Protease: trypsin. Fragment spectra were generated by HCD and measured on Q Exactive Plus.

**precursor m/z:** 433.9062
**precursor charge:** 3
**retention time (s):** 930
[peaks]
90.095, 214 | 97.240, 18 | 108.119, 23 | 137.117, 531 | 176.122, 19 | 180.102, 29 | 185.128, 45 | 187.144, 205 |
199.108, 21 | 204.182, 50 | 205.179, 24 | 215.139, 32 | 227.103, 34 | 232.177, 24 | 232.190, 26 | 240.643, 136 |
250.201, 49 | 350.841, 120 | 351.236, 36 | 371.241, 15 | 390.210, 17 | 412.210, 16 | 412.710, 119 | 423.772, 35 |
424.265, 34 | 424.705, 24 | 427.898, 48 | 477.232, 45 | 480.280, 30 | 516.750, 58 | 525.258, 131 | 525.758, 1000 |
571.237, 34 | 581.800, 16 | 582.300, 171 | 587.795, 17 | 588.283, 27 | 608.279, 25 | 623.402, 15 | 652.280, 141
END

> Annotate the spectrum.
525.758 → y9 2+
582.300 → y10 2+
240.643 → y3 2+
350.841 → y9 3+
412.710 → y7 2+
516.750 → y9-H2O 2+
250.201 → b2
427.898 → precursor-H2O 3+
477.232 → y8 2+
185.128 → y1
351.236 → y2
571.237 → int PEAGTD
227.103 → int PE
480.280 → y3
232.190 → b2-H2O
199.108 → int PE-CO
176.122 → y2 2+

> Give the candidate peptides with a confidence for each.
1. K[+8.0142]LPEAGTDER[+10.0083]R[+10.0083], 99%